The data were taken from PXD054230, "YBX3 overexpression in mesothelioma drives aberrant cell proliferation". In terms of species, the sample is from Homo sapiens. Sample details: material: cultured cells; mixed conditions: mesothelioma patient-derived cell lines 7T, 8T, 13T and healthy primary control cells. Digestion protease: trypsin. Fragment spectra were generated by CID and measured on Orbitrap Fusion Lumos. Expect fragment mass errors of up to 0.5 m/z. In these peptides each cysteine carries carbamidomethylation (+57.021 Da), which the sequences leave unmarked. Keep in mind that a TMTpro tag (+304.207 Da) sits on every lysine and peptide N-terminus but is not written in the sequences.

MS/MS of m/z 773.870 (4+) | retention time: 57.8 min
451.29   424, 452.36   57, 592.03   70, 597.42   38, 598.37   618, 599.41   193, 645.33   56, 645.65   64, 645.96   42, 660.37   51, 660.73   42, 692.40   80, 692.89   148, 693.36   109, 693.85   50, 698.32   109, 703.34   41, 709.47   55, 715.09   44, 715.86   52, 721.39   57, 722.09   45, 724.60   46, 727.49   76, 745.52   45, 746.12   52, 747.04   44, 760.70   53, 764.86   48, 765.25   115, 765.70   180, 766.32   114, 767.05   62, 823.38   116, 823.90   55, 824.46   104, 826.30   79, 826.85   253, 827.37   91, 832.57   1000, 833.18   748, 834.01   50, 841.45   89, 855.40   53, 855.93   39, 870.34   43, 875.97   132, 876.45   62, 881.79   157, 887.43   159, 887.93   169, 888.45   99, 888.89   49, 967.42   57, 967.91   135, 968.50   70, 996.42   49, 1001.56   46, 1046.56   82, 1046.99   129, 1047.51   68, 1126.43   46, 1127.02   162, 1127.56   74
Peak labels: y2 = 598.37, y1 = 451.29, y2 isotope = 599.41, b9^2 = 887.93, b6^2 = 692.89, b10^2 = 967.91, b8^2 or y4-18 = 823.38, y4 = 841.45, b12^2 = 1046.56, y3 = 727.49, y1 isotope = 452.36, y3-18 = 709.47, y5 = 1001.56
Putative IDs:
#1 DQECDKFNQCGTCNEFK, 99%
Molecular formula: C111[13C]21H205N29[15N]6O43S3 | Calculated monoisotopic mass: 3091.4619 Da | Backbone bonds with an ion: 8 of 16 | Protein match: Cathepsin Z (CTSZ, Q9UBR2) | Protein positions: 161-177 | Protein's organism: Homo sapiens | Observed mass: 3091.451 Da